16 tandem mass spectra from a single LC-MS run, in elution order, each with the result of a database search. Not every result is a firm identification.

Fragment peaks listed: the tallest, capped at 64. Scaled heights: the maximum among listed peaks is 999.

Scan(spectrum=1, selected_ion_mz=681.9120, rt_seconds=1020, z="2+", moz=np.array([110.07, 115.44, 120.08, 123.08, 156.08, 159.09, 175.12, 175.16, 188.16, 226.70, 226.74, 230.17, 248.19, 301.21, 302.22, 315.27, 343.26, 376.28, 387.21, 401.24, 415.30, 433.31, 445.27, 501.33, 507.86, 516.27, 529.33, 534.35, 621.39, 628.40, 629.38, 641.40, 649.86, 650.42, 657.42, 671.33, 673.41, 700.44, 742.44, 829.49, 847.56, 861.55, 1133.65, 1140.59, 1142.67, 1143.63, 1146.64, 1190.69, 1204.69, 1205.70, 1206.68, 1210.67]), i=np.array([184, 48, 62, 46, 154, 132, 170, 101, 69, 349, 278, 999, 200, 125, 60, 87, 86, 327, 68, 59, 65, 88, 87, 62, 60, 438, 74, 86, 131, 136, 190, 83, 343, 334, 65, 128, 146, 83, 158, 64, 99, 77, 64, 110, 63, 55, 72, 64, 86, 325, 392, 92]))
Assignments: tag ion 230.17, y1 376.28, b2 401.24, y2-H2O 415.30, y2 433.31, b3 516.27, y3 534.35, y4 621.39, prec-NH3++ 673.41, b5 742.44, y6 847.56
Likeliest peptide: (+229.16)-GNN(+0.98)LLSTGK(+229.16), 95%

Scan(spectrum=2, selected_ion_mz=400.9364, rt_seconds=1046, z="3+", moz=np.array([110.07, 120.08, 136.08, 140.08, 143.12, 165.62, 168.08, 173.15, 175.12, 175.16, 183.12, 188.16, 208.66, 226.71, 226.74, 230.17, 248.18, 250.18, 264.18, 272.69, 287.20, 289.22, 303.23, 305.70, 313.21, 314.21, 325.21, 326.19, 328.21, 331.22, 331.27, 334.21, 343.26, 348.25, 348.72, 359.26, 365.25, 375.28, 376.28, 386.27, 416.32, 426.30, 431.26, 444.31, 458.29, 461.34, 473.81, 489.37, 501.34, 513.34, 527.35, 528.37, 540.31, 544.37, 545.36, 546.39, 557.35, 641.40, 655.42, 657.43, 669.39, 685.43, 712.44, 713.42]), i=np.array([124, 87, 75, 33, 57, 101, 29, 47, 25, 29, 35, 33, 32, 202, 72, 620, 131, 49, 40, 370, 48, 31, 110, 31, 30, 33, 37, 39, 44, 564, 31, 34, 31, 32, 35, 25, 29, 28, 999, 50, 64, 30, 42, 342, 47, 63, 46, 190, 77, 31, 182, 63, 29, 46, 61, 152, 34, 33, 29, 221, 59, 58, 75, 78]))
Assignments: tag ion 230.17, a1 303.23, b1 331.22, y1 376.28, a2 416.32, b2-H2O 426.30, b2 444.31, y2 489.37, b3 527.35, y3 546.39, b4 655.42, y4-NH3 657.43, b5 712.44
Likeliest peptide: (+229.16)-TLT(-18.01)QGLK(+229.16), 90%

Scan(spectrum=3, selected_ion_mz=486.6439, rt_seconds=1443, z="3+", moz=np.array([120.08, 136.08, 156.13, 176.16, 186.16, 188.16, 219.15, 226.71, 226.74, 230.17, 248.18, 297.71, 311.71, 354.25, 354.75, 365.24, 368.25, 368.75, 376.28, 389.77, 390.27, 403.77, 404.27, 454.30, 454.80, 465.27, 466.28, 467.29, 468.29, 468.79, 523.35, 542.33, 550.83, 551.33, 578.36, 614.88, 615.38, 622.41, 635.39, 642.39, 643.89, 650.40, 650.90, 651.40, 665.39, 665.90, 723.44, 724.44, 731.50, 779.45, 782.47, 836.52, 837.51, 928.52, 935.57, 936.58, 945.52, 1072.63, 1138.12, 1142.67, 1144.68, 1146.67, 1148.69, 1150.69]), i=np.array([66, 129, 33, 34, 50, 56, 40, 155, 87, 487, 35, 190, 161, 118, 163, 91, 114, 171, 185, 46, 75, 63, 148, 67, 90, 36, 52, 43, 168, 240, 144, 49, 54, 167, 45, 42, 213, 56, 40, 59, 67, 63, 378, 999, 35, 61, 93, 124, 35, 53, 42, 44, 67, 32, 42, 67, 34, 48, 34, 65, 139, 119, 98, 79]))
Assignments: immonium F 120.08, tag ion 230.17, b3++ 311.71, y1 376.28, b6++ 468.29, y2 523.35, b3 622.41, b6 935.57
Likeliest peptide: (+229.16)-HRVVDVFK(+229.16), 55%

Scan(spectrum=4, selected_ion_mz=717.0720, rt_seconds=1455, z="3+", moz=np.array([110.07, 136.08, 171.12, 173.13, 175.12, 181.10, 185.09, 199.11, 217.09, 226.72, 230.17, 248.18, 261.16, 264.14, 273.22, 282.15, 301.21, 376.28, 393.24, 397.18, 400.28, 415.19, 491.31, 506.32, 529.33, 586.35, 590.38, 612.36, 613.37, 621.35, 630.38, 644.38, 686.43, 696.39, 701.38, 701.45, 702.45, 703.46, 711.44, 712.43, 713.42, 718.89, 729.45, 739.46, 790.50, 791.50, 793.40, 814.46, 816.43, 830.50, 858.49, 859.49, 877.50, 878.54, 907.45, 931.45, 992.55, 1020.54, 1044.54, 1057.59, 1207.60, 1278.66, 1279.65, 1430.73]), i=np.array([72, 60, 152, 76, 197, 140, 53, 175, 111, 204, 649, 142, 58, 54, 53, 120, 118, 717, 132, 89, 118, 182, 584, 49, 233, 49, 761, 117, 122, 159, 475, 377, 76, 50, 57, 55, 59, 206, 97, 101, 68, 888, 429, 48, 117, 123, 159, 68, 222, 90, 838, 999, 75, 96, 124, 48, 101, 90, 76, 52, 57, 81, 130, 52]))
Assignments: int(PT-CO) 171.12, int(PT-H2O) 181.10, int(PT) 199.11, int(TD) 217.09, tag ion 230.17, a1 273.22, b1 301.21, y1 376.28, b2 400.28, int(PTTD) 415.19, y2 491.31, b3 529.33, y3 590.38, b4-H2O 612.36, b4 630.38, a5 701.45, y4 703.46, b5-H2O 711.44, b5 729.45, y5 790.50, a6 830.50, b6 858.49
Likeliest peptide: (+229.16)-AVETVEPTTDSSIVDK(+229.16), 99%

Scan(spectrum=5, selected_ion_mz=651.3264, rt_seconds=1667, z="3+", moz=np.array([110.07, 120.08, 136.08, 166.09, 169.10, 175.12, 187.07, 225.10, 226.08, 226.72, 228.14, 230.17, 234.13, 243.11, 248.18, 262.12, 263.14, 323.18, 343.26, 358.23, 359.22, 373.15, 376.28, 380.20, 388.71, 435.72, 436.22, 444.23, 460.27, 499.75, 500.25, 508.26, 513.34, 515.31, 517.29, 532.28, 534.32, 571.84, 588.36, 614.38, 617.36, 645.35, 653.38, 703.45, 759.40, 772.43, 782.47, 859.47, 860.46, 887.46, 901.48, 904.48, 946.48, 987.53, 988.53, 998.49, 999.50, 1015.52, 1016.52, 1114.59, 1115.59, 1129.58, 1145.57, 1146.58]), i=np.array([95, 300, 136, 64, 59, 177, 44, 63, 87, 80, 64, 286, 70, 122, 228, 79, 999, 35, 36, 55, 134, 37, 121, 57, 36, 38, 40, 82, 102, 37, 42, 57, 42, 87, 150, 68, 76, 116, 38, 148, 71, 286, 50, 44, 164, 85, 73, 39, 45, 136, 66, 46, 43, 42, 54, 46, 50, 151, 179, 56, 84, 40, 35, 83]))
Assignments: immonium F 120.08, y1 166.09, tag ion 230.17, y2 263.14, b1 359.22, b2 460.27, b3 517.29, a4 617.36, b4 645.35, b5 759.40, a6 859.47, b6 887.46, a7 987.53, b7-NH3 998.49, b7-NH3 isotope 999.50, b7 1015.52, b7 isotope 1016.52, b8 1114.59
Likeliest peptide: (+229.16)-ETGQNQQVQNFGEPF, 99%

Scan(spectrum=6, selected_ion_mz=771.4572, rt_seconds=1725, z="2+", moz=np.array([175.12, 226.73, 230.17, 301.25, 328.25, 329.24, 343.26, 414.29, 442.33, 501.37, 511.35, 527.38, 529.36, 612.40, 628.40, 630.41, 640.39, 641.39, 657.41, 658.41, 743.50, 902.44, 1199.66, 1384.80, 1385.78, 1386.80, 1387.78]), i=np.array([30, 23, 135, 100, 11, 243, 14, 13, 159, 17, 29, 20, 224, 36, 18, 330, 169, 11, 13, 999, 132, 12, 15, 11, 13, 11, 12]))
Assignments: y1 175.12, tag ion 230.17, b1 343.26, b2 414.29, b3 527.38, y9 902.44, y12 1199.66
Likeliest peptide: (+229.16)-LALIGAGQAEVDR, 90%

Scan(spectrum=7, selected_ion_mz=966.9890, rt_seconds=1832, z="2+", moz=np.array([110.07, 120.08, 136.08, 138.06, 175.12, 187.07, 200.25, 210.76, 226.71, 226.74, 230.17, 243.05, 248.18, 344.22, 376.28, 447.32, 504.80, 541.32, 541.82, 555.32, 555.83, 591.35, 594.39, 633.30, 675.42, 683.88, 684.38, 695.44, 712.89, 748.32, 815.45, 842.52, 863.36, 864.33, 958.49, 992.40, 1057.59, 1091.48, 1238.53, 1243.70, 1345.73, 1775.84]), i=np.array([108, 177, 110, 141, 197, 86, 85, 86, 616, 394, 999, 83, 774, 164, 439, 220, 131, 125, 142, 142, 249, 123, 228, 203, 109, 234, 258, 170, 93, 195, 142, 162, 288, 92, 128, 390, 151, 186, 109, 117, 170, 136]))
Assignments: immonium F 120.08, tag ion 230.17, b1 344.22, y1 376.28, y2 447.32, y3 594.39, y4 695.44, b9 1238.53
Likeliest peptide: (+229.16)-NQESSSNN(+0.98)M(+15.99)TFAK(+229.16), 55% or (+229.16)-NQESSSN(+0.98)NM(+15.99)TFAK(+229.16), 30% or (+229.16)-NQ(+0.98)ESSSNNM(+15.99)TFAK(+229.16), 10%

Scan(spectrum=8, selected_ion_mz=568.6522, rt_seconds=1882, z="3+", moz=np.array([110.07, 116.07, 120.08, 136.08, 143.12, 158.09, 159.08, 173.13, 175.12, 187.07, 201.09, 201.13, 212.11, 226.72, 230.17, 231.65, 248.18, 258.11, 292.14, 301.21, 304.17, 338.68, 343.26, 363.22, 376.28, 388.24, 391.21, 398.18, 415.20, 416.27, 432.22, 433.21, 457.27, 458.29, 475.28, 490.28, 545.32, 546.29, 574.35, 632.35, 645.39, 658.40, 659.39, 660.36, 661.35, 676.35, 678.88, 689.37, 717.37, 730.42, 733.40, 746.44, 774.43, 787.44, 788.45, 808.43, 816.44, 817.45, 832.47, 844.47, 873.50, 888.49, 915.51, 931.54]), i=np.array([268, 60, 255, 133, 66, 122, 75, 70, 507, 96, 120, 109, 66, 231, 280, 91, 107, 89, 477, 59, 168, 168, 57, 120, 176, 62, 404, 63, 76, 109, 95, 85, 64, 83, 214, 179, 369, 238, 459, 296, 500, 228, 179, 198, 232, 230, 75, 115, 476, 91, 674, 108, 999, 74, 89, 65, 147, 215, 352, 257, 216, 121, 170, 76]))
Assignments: y1-NH3 158.09, y1 175.12, tag ion 230.17, y2 304.17, b1 343.26, y3-H2O 415.20, y3 433.21, b2 458.29, b3 545.32, y4 546.29, a4 632.35, y5 659.39, b4 660.36, a5 689.37, b5 717.37, y6 730.42, a6 788.45, b6 816.44, y7 817.45, y8 888.49
Likeliest peptide: (+229.16)-IDSN(+0.98)GVASALLEER, 98%

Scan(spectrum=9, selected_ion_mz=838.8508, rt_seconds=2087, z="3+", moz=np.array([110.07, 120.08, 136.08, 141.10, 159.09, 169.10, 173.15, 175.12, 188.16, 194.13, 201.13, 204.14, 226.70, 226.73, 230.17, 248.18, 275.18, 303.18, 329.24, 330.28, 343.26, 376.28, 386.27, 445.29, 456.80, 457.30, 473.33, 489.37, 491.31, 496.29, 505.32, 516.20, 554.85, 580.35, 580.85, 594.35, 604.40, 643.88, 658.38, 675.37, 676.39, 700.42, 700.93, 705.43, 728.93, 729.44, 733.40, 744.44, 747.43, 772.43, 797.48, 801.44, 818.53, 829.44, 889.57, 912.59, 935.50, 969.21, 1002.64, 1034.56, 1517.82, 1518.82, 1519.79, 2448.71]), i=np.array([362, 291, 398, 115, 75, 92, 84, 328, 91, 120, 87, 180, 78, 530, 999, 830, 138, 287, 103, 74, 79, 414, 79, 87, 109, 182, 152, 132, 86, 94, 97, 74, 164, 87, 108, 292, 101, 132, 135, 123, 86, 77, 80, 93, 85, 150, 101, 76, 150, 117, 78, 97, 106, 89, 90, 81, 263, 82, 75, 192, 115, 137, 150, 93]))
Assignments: tag ion 230.17, y1 376.28, y6++ 445.29, b5++ 456.80, b5++ isotope 457.30, y2 491.31, b6++ 505.32, b7++ 554.85, y9-NH3++ 594.35, y3 604.40, y12-NH3++ 744.44, b11-H2O++ 747.43, y5 818.53, y6 889.57, b5 912.59, y7 1002.64
Likeliest peptide: (+229.16)-K(+229.16)GGPNPVSNTTLATILDK(+229.16) with an M+1 precursor, 95%

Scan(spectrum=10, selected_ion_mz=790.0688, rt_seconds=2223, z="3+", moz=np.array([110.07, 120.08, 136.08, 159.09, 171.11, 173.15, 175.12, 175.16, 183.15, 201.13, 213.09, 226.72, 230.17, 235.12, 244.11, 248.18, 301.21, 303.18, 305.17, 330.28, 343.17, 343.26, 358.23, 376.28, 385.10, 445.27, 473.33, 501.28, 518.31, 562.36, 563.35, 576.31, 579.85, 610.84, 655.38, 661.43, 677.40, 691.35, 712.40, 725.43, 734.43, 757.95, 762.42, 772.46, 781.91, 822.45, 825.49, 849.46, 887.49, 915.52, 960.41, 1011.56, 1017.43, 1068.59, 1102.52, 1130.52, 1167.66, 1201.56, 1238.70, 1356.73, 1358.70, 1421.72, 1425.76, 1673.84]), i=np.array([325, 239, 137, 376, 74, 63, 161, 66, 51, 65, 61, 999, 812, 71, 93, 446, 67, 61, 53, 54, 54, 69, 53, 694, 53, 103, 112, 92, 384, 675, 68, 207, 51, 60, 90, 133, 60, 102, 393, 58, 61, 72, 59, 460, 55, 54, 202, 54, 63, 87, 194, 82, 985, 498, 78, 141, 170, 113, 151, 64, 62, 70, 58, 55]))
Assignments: immonium H 110.07, immonium F 120.08, immonium W 159.09, int(GI) 171.11, y1 175.12, tag ion 230.17, int(HP) 235.12, int(GW) 244.11, b1 301.21, y2-NH3 305.17, b2 358.23, int(DN(-17.03)GD) 385.10, b3 445.27, y4-NH3 501.28, y4 518.31, b4 576.31, y5 655.38, b5 691.35, y6 712.40, y14++ 762.42, y7 825.49, b8 960.41, y8 1011.56, b9 1017.43, y9 1068.59, a10 1102.52, b10 1130.52, y10 1167.66, b11 1201.56, y11 1238.70
Likeliest peptide: (+229.16)-AGSMDN(-17.03)GDGIAVGWLGHPVFR, 70%

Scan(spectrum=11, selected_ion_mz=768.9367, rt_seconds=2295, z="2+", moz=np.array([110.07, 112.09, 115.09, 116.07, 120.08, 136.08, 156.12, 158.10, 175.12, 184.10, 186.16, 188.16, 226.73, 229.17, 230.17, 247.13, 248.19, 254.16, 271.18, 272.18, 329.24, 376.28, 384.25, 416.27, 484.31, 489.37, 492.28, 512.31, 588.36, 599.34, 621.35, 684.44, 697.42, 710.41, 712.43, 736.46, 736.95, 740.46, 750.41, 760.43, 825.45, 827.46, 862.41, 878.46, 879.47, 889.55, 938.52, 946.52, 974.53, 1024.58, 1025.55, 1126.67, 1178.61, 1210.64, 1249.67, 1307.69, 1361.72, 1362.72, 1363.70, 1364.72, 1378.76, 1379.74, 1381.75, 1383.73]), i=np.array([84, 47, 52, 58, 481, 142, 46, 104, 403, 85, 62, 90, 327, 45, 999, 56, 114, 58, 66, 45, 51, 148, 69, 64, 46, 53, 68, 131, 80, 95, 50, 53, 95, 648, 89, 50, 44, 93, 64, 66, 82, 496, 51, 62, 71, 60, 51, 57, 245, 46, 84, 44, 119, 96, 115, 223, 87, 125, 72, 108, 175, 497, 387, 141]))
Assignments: immonium R-NH3 112.09, immonium F 120.08, y1-NH3 158.10, y1 175.12, tag ion 230.17, y2-NH3 271.18, b2 384.25, y4 416.27, a3 484.31, b3 512.31, b4 599.34, a5 684.44, y6 710.41, b5 712.43, prec-NH3++ 760.43, y7 825.45, b6 827.46, y8 938.52, a7 946.52, b7 974.53, y9 1025.55, b9 1178.61, y11 1210.64, b10 1249.67, b11 1362.72, b11 isotope 1363.70, b11 2nd isotope 1364.72
Likeliest peptide: (+229.16)-PGQSIDFFGALR, 99%

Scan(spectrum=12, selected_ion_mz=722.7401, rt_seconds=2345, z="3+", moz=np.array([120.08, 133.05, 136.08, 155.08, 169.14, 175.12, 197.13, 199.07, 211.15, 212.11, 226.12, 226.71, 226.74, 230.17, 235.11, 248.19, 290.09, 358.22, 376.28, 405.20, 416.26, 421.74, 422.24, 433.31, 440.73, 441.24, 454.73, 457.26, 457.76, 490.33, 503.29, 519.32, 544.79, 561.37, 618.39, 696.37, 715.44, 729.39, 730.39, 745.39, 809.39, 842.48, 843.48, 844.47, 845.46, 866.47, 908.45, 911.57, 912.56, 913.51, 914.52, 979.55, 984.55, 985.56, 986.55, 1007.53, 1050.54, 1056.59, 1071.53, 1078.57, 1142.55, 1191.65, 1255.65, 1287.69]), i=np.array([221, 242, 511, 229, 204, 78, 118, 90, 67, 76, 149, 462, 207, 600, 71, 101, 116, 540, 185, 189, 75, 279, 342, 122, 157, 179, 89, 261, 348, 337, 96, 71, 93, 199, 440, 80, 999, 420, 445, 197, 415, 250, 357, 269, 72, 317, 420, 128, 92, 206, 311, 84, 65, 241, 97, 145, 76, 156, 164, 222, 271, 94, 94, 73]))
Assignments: immonium Y 136.08, int(PGA) 226.12, tag ion 230.17, y6++ 358.22, y1 376.28, int(PVPGA) 422.24, y2 433.31, y3 490.33, a2 519.32, y4 561.37, y5 618.39, y6 715.44, b4-CH4SO 745.39, b4 809.39, b5 908.45, y8 911.57, y8 isotope 912.56, b6-CH4SO 1007.53, b6 1071.53, b7-CH4SO 1078.57, b7 1142.55, b8-CH4SO 1191.65, b8 1255.65
Likeliest peptide: (+229.16)-VW(+31.99)M(+15.99)DVYALPVPGAGGK(+229.16), 85%

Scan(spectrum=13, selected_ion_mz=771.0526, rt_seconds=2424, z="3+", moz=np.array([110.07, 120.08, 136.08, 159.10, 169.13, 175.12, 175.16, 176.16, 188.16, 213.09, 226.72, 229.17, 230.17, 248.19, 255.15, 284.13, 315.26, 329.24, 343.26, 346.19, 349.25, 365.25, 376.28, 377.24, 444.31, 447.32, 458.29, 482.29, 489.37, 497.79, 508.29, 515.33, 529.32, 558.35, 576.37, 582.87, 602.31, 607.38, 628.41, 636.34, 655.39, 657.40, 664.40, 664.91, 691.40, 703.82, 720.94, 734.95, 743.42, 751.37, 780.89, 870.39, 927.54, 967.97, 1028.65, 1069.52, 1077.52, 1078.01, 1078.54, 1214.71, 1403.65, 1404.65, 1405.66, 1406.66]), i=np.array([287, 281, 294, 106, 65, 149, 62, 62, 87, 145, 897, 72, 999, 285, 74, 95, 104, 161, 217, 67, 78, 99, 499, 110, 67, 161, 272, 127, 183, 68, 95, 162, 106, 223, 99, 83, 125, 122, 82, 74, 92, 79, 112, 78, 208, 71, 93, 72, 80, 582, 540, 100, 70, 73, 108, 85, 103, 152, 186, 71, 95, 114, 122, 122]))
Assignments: immonium F 120.08, immonium Y 136.08, tag ion 230.17, a1 349.25, y1 376.28, b1 377.24, y2 447.32, b2 508.29, y3-H2O 558.35, y3 576.37, b3 636.34, y4 691.40, b4 751.37, y11++ 780.89, y14++ 967.97, b9 1406.66
Likeliest peptide: (+229.16)-FMQDPMEIYVDDEAK(+229.16) plus a sodium ion in place of a proton (+21.982 Da), site not determined, 90%

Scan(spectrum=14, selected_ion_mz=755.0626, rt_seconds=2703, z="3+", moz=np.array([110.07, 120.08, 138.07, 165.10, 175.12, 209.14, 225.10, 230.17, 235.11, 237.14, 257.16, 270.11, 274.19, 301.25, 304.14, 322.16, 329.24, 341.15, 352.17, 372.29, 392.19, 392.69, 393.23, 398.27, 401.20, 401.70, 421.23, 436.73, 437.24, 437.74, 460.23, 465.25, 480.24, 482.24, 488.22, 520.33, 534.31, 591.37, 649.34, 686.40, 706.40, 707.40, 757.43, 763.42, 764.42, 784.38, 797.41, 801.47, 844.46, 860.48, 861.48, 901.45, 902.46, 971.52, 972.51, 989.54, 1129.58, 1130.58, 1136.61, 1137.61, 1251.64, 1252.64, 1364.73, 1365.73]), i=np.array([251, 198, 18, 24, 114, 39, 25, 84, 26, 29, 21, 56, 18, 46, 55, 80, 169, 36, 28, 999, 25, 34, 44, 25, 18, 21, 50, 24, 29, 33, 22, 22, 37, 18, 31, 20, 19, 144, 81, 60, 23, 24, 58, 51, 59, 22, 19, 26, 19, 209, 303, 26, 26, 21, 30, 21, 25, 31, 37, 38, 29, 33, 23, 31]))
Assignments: immonium H 110.07, immonium F 120.08, y1 175.12, tag ion 230.17, y2-NH3 257.16, int(PGD) 270.11, y2 274.19, a1 301.25, int(PSH-H2O) 304.14, int(PSH) 322.16, b1 329.24, int(PGDA) 341.15, b5-H2O++ 392.19, b5++ 401.20, int(PSHV) 421.23, int(HVLD) 465.25, b2 480.24, int(DFQP) 488.22, y4 520.33, int(PSHVL) 534.31, y5 591.37, int(PSHVLD) 649.34, y6 706.40, y7 763.42, y8 860.48, y9-NH3 971.52
Likeliest peptide: (+229.16)-VC(+47.98)PSHVLDFQPGDAFVVR, 90%

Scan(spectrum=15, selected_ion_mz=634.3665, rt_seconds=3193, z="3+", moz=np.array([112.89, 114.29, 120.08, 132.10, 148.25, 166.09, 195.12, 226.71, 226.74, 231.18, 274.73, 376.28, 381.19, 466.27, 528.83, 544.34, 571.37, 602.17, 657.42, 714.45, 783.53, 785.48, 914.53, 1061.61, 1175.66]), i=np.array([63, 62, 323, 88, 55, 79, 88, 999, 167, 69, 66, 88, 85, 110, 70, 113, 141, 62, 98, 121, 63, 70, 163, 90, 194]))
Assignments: immonium F 120.08, y1 132.10, y2 231.18, int(PPEG) 381.19, b3 544.34, b4 657.42, b5 714.45, b6 785.48, b7 914.53, b8 1061.61, b9 1175.66
Likeliest peptide: (+229.16)-LSNLGAEFNPPEGIVI with an M+2 precursor, 99%

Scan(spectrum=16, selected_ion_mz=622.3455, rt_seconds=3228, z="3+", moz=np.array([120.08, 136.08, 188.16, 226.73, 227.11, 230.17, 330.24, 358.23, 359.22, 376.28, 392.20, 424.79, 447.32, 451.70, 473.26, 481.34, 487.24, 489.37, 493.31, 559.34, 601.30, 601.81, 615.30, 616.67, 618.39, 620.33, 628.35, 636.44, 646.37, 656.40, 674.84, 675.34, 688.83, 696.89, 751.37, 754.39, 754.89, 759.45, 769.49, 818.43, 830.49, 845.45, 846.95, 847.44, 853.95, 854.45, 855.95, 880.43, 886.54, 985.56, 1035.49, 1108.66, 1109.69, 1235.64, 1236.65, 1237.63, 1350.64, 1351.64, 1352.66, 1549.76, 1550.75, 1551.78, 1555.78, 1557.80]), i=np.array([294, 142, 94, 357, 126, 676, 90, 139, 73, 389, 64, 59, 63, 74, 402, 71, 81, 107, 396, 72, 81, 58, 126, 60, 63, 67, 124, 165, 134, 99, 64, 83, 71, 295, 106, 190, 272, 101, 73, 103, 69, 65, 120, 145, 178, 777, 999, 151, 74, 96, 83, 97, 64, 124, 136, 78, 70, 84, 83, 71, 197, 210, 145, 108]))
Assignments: immonium F 120.08, tag ion 230.17, a1 330.24, b1 358.23, y1 376.28, b2 473.26, y2 489.37, y6++ 493.31, prec-NH3+++ 616.67, b3 620.33, y3 636.44, y9++ 696.89, b4 751.37, y10++ 754.39, y10++ isotope 754.89, b5 880.43, y5 886.54
Likeliest peptide: (+229.16)-QDFMEVVEFLK(+229.16) with a sodium ion in place of a proton (+21.982 Da) (unlocalised), 90%

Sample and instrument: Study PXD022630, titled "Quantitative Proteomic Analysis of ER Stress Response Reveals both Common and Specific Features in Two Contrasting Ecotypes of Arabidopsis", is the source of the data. Sampled organism(s): Arabidopsis thaliana. Recorded for this sample: material: whole seedlings. Digestion of the proteins employed trypsin. MS/MS on Q Exactive, fragmentation by HCD.